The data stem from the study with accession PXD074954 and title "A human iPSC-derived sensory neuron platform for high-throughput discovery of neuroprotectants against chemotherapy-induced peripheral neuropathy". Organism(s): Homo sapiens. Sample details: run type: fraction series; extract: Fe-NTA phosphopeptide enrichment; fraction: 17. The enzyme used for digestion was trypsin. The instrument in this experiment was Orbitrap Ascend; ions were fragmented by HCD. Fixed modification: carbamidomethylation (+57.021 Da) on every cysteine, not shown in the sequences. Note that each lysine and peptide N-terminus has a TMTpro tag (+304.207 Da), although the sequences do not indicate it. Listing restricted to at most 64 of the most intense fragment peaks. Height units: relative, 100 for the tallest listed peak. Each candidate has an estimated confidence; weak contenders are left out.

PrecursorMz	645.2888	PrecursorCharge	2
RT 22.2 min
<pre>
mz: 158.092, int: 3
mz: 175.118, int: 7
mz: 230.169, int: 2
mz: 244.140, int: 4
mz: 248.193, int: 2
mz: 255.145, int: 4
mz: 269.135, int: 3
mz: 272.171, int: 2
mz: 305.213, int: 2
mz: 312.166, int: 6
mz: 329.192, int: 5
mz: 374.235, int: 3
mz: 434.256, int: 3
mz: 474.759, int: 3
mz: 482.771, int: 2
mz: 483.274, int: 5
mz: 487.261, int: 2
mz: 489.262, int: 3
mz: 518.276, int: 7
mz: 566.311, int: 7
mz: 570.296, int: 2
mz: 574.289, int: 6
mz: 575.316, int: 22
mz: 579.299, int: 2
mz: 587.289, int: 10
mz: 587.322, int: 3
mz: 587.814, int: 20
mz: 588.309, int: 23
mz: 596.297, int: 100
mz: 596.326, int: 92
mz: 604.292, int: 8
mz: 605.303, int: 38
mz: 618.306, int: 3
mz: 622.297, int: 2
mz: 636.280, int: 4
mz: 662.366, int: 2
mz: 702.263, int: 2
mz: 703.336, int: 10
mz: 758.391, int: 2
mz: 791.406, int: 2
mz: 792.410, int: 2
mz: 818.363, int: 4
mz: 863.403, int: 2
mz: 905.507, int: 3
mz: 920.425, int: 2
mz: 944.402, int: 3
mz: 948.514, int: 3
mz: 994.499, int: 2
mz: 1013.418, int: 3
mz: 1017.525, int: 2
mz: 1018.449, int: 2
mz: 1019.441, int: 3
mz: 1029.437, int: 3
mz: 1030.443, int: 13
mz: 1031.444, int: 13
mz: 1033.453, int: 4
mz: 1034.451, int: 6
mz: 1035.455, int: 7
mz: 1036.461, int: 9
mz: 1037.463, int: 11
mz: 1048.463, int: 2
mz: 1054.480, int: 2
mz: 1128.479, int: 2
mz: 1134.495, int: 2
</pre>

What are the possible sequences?
S[+79.9663]DDTGTGPR, firm

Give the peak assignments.
y1 +R = 175.118, y2 +P = 272.171, y3 +G = 329.192, y5 +GT = 487.261, y6 +T = 588.309, y7 +D = 703.336, y8 +D = 818.363, b3 +S[+79.9663]DD = 702.263, y1-NH3 = 158.092, y2-NH3 = 255.145, y3-NH3 = 312.166, y6-H2O = 570.296, b2-H3PO4 = 489.262, b3-H3PO4 = 604.292, b6-H3PO4 = 863.403, b7-H3PO4 = 920.425, prec-H3PO4²⁺ = 596.297, prec-H2O²⁺ = 636.280, cleaved tag = 305.213

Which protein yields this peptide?
GAS2-like protein 1 (GAS2L1, Q99501), residues 371 to 379.